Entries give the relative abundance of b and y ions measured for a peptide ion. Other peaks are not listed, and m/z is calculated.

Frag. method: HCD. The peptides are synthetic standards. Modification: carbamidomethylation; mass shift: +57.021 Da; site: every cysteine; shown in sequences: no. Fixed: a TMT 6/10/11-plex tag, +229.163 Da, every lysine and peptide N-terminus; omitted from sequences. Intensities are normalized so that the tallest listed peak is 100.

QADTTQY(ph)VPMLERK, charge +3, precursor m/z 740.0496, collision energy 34
266.69 47 y2 2+
331.21 22 y3 2+
358.23 48 b1
376.28 100 y1
387.76 60 y4 2+
429.27 17 b2
453.28 7 y5 2+
501.80 97 y6 2+
532.38 4 y2
544.29 77 b3
551.34 16 y7 2+
645.34 31 b4
736.88 5 y9 2+
746.39 17 b5
774.50 5 y4
787.40 12 y10 2+
837.93 57 y11 2+
874.45 27 b6
895.44 14 y12 2+
921.94 13 b13 2+
930.96 37 y13 2+
1002.60 37 y6
1117.48 11 b7
1216.54 15 b8

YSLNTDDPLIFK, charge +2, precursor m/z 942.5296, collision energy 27
376.28 19 y1
393.23 19 b1
480.27 9 b2
523.34 33 y2
593.35 12 b3
636.43 9 y3
707.39 8 b4
749.51 2 y4
808.44 5 b5
846.57 100 y5
923.47 32 b6
961.59 24 y6
1038.49 84 b7
1076.62 5 y7
1177.67 4 y8
1248.63 5 b9
1291.71 7 y9
1361.71 9 b10
1404.79 2 y10
1491.83 5 y11
1508.78 4 b11

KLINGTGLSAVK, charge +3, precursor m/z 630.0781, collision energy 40
294.22 43 b1 2+
350.76 54 b2 2+
376.28 100 y1
407.30 33 b3 2+
464.32 44 b4 2+
475.34 48 y2
492.83 33 b5 2+
543.36 38 b6 2+
546.38 40 y3
571.87 71 b7 2+
587.43 27 b1
628.41 25 b8 2+
633.41 70 y4
671.93 26 b9 2+
700.51 18 b2
707.45 9 b10 2+
746.50 11 y5
756.98 5 b11 2+
803.52 26 y6
813.60 11 b3
904.57 7 y7
927.64 10 b4
961.59 13 y8
984.66 5 b5
1075.63 15 y9
1085.71 5 b6
1142.73 11 b7
1188.71 6 y10
1255.81 4 b8
1301.80 3 y11
1342.85 5 b9
1512.95 4 b11

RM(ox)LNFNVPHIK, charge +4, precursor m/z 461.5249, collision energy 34
193.64 2 b1 2+
245.18 1 y2 2+
267.16 1 b2 2+
313.71 16 y3 2+
362.24 33 y4 2+
376.28 86 y1
380.72 5 b4 2+
386.27 1 b1
411.77 2 y5 2+
452.25 10 b9 3+
454.25 12 b5 2+
468.80 2 y6 2+
489.36 100 y2
489.94 1 b10 3+
511.28 91 b6 2+
542.33 8 y7 2+
560.81 74 b7 2+
599.35 2 y8 2+
609.34 4 b8 2+
626.42 20 y3
655.89 1 y9 2+
677.87 5 b9 2+
723.47 11 y4
1021.55 2 b6

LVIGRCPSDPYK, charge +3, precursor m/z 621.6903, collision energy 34
318.70 2 y3 2+
343.25 5 b1
376.28 12 y1
384.77 5 b5 2+
442.32 3 b2
464.78 3 b6 2+
539.34 2 y2
555.41 2 b3
614.34 100 b9 2+
636.39 53 y3
711.37 1 y10 2+
760.91 2 y11 2+
935.50 1 y6

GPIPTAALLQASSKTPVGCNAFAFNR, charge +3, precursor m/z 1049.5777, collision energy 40
175.12 35 y1
287.19 62 b1
289.16 8 y2
384.24 31 b2
436.23 6 y3
497.33 100 b3
507.27 12 y4
594.38 3 b4
654.34 13 y5
695.43 26 b5
725.37 15 y6
766.47 37 b6
837.50 65 b7
839.42 9 y7
855.95 4 y13 2+
897.55 13 b14 2+
899.47 7 y14 2+
942.98 7 y15 2+
948.07 11 b15 2+
950.59 40 b8
978.50 8 y16 2+
996.60 3 b16 2+
999.45 6 y8
1042.53 8 y17 2+
1046.13 4 b17 2+
1056.47 32 y9
1063.67 21 b9
1099.07 7 y18 2+
1191.73 11 b10
1211.68 5 b20 2+
1252.59 86 y11
1262.77 6 b11
1325.70 11 y23 2+
1353.64 18 y12
1710.89 6 y13
1797.93 4 y14

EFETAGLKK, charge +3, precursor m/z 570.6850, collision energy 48
359.21 100 b1
367.27 3 y2 2+
376.28 69 y1
423.81 3 y3 2+
452.32 5 y4 2+
487.84 9 y5 2+
506.28 35 b2
538.37 8 y6 2+
602.89 3 y7 2+
635.32 47 b3
676.42 3 y8 2+
733.53 7 y2
736.37 29 b4
807.41 17 b5
864.43 31 b6
903.64 6 y4
974.68 5 y5
977.51 8 b7
1075.72 4 y6

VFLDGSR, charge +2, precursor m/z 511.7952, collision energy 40
175.12 39 y1
262.15 3 y2
319.17 100 y3
329.24 28 b1
434.20 3 y4
476.31 27 b2
547.28 15 y5
589.39 13 b3
694.35 17 y6
704.42 41 b4
761.44 13 b5
848.47 8 b6

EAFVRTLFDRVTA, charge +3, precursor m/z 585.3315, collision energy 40
191.10 27 y2
359.21 23 b1
416.75 31 b5 2+
430.25 52 b2
446.27 56 y4
467.27 6 b6 2+
523.81 17 b7 2+
561.30 12 y5
577.32 89 b3
597.35 26 b8 2+
654.86 100 b9 2+
662.87 13 y11 2+
676.39 33 b4
698.39 26 y12 2+
708.37 39 y6
821.45 22 y7
922.50 27 y8
1308.71 4 b9

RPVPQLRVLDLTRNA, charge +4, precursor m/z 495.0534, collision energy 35
193.64 13 b1 2+
359.57 13 b7 3+
404.26 20 b5 2+
461.25 13 y4
465.94 13 y12 3+
468.63 100 b10 3+
506.32 7 b11 3+
540.00 13 b12 3+
574.33 40 y5
689.36 20 y6
698.41 60 y12 2+
702.44 7 b10 2+
796.47 13 y14 2+
802.44 7 y7

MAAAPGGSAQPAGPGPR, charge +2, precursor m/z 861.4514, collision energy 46
175.12 7 y1
272.17 6 y2
329.19 2 y3
361.21 78 b1
426.25 12 y4
432.25 100 b2
483.27 10 y5
503.28 74 b3
554.30 2 y6
574.32 34 b4
651.36 17 y7
779.42 4 y8
785.42 2 b7
850.45 4 y9
872.45 5 b8
937.48 1 y10
943.49 2 b9
994.51 2 y11
1051.53 4 y12
1071.55 1 b10
1148.58 13 y13
1219.62 3 y14
1290.65 2 y15

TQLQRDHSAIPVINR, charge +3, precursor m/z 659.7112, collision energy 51
175.12 100 y1
289.16 15 y2
331.22 25 b1
402.25 7 y3
428.76 4 b5 2+
459.28 50 b2
486.28 26 b6 2+
501.31 8 y4
554.81 10 b7 2+
572.36 21 b3
633.84 15 b9 2+
690.38 3 b10 2+
700.42 13 b4
711.45 4 y6
782.49 6 y7
869.52 5 y8
1006.58 6 y9